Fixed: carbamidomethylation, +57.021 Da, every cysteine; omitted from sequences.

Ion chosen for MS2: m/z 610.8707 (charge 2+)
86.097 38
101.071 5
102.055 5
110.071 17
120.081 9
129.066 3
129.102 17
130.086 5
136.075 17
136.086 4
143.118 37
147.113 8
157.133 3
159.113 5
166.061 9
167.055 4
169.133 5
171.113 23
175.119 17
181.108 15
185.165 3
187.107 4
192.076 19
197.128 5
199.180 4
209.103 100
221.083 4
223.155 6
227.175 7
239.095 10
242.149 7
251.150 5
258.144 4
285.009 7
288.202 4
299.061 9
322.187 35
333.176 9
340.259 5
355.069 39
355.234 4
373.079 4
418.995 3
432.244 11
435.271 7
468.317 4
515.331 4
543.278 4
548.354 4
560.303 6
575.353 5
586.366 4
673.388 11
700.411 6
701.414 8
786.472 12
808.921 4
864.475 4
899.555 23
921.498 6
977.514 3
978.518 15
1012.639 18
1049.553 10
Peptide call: AHIIILQVGEK (confidence 0.99)
Modifications: none | Formula: C56H97N15O15 | Calculated mass: 1219.7289 Da | Precursor error: -1.6 ppm | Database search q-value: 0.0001 | Precursor neutral mass: 1219.727 Da
Peak labels:
86.097 38 immonium L/I
101.071 5 immonium Q
102.055 5 immonium E
110.071 17 immonium H
120.081 9 n/a
129.066 3 n/a
129.102 17 y1-H2O
130.086 5 y1-NH3
136.075 17 n/a
136.086 4 n/a
143.118 37 n/a
147.113 8 y1
157.133 3 n/a
159.113 5 n/a
166.061 9 n/a
167.055 4 n/a
169.133 5 n/a
171.113 23 n/a
175.119 17 n/a
181.108 15 a2
185.165 3 n/a
187.107 4 n/a
192.076 19 n/a
197.128 5 n/a
199.180 4 internal II-CO
209.103 100 b2
221.083 4 n/a
223.155 6 internal HI-CO
227.175 7 internal II
239.095 10 n/a
242.149 7 n/a
251.150 5 internal HI
258.144 4 y2-H2O
285.009 7 n/a
288.202 4 n/a
299.061 9 n/a
322.187 35 b3
333.176 9 y3
340.259 5 internal III
355.069 39 n/a
355.234 4 internal ILQ
373.079 4 n/a
418.995 3 n/a
432.244 11 y4
435.271 7 b4
468.317 4 internal IILQ
515.331 4 n/a
543.278 4 y5-NH3
548.354 4 b5
560.303 6 y5
575.353 5 y10(2+)
586.366 4 n/a
673.388 11 y6
700.411 6 n/a
701.414 8 n/a
786.472 12 y7
808.921 4 n/a
864.475 4 n/a
899.555 23 y8
921.498 6 n/a
977.514 3 n/a
978.518 15 n/a
1012.639 18 y9
1049.553 10 n/a
Probable co-eluting peptide: GLAGGYNANLIR, charge 2, m/z 609.83; its peaks: 171.113 is b2, 175.119 is y1, 242.149 is b3, 288.202 is y2, 515.331 is y4, 586.366 is y5, 700.411 is y6, 977.514 is y9

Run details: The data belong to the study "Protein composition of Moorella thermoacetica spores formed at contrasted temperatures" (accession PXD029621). Biological source: Moorella thermoacetica ATCC 39073. Sample conditions: strain: ATCC 39073; material: spores; treatment: sporulation at 55 °C; medium: meat liver agar; extract: total spore protein extract. Protease: trypsin. Fragment spectra were generated by HCD and measured on Exactive Plus.